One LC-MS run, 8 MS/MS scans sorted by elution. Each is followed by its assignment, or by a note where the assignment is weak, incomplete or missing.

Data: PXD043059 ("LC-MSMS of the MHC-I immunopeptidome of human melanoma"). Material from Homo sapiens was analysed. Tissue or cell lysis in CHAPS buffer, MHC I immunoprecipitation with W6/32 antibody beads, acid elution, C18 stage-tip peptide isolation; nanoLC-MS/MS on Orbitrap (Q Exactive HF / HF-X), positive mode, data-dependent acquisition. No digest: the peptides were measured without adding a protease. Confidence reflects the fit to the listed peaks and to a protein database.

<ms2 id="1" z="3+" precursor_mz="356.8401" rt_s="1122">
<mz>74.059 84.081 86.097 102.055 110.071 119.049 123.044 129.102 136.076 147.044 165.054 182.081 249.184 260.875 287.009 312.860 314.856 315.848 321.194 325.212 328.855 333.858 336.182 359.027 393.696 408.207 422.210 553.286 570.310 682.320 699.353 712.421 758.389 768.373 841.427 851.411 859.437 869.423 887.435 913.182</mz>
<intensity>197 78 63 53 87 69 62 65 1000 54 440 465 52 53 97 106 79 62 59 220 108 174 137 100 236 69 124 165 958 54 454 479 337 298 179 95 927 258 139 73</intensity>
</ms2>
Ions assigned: T immonium = 74.059; E immonium = 102.055; Y immonium = 136.076; y1+ = 182.081; b7++ = 393.696; b5-NH3+ = 553.286; b5+ = 570.310; b6-NH3+ = 682.320; b6+ = 699.353; b7-H2O+ = 768.373; a8+ = 859.437; b8-H2O+ = 869.423; b8+ = 887.435
Peptide candidates: {"RARADESTY": 0.95}
Molecular formula: C43H69N15O17; Mass error: -1.0 ppm; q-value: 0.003; Source protein: Interferon-induced helicase C domain-containing protein 1 (IFIH1, Q9BYX4); Measured neutral mass: 1067.498 Da

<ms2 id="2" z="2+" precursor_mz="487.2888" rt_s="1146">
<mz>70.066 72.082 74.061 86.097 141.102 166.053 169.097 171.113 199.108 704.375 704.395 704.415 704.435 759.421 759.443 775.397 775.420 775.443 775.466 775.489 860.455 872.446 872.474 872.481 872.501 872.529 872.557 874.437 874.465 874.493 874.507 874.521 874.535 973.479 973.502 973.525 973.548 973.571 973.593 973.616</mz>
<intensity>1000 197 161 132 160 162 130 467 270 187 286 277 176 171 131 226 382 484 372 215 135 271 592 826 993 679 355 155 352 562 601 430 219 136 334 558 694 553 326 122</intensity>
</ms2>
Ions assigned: P immonium = 70.066; a1+ = 74.061; L/I immonium = 86.097; a2+ = 171.113; b2+ = 199.108; y6+ = 704.435; y7+ = 775.466; y8+ = 872.529; prec+ = 973.571
Peptide candidates: {"TPALFSPKL": 0.35, "TPAPVPVPVP": 0.15}
More than one peptide fits the precursor and some of the fragments.
Measured neutral mass: 972.563 Da

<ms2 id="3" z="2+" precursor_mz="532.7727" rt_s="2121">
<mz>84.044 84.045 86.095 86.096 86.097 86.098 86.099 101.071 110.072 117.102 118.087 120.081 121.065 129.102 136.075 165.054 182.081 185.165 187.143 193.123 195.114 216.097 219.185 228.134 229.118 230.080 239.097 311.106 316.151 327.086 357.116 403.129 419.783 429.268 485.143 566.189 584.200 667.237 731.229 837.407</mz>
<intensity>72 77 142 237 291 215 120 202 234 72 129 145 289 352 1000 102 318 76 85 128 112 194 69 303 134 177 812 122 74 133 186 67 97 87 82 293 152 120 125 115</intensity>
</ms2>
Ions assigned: no ion series assigned
Peptide candidates: no reliable match
Measured neutral mass: 1063.531 Da

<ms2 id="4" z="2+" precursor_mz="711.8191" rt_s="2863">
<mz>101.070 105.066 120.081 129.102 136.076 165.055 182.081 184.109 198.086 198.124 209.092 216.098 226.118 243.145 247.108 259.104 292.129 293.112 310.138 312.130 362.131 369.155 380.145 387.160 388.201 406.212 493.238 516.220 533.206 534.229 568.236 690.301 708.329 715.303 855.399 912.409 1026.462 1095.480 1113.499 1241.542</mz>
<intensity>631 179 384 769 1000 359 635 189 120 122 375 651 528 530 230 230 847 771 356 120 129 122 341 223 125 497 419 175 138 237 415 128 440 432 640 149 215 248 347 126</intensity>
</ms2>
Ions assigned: Q immonium = 101.070; F immonium = 120.081; Y immonium = 136.076; y1+ = 182.081; SQ-H2O internal = 198.086; SQ internal = 216.098; b2-NH3+ = 226.118; b2+ = 243.145; GGGS internal = 259.104; y2-H2O+ = 292.129; y2-NH3+ = 293.112; y2+ = 310.138; y3-NH3+ = 380.145; b3-H2O+ = 388.201; b3+ = 406.212; b4+ = 493.238; y6+ = 568.236; b6+ = 708.329; y7+ = 715.303; b7+ = 855.399; b8+ = 912.409; b10+ = 1026.462; b11-H2O+ = 1095.480; b11+ = 1113.499; b12+ = 1241.542
Peptide candidates: {"NKYSSQFGGGSQY": 0.99}
Molecular formula: C62H87N17O22; Mass error: +1.7 ppm; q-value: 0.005; Source protein: Eukaryotic translation initiation factor 3 subunit D (EIF3D, O15371); Measured neutral mass: 1421.624 Da

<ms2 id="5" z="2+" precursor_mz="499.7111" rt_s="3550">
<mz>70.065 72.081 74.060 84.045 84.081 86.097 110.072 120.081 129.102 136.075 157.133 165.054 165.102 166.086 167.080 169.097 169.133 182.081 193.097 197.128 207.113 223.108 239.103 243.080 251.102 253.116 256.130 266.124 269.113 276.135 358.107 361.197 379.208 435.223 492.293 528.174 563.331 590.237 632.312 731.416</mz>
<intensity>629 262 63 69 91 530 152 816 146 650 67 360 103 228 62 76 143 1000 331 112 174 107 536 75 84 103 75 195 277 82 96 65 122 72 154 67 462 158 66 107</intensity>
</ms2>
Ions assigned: no ion series assigned
Peptide candidates: unidentified
Measured neutral mass: 997.408 Da

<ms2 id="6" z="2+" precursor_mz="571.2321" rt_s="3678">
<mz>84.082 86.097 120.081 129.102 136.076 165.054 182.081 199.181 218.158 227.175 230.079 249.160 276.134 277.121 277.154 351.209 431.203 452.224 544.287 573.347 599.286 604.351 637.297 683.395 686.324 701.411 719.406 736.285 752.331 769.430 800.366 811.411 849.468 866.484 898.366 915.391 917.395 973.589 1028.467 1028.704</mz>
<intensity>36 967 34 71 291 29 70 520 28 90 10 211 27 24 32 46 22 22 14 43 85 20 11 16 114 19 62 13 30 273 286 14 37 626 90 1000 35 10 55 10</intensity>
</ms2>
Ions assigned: no ion series assigned
Peptide candidates: unidentified
Measured neutral mass: 1140.450 Da

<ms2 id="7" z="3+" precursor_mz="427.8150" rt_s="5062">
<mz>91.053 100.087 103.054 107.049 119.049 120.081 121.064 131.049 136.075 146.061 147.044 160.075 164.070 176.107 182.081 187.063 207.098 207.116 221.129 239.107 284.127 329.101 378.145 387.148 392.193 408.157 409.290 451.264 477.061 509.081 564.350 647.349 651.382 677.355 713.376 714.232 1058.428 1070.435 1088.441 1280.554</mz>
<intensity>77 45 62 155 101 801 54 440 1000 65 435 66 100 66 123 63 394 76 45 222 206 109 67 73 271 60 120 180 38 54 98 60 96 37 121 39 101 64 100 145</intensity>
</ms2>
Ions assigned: no ion series assigned
Peptide candidates: no peptide assigned
Measured neutral mass: 1280.423 Da

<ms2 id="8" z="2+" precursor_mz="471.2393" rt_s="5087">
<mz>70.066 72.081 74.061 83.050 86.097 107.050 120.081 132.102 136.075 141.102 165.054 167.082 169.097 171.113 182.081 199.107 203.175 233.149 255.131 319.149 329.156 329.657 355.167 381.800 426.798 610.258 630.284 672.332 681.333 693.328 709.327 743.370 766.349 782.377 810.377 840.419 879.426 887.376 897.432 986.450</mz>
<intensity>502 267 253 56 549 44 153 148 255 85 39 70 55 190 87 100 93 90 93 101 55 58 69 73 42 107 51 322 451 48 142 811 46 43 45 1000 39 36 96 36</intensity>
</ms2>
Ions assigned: P immonium = 70.066; a1+ = 74.061; L/I immonium = 86.097; y1+ = 132.102; PA-CO internal = 141.102; PA internal = 169.097; a2+ = 171.113; b2+ = 199.107; y5+ = 672.332; b6+ = 681.333; PAWQPE internal = 709.327; y6+ = 743.370; a7+ = 782.377; b7+ = 810.377; y7+ = 840.419
Peptide candidates: {"TPAWQPEI": 0.65, "TPQSHGTLT": 0.10}
More than one peptide fits the precursor and some of the fragments.
Measured neutral mass: 940.464 Da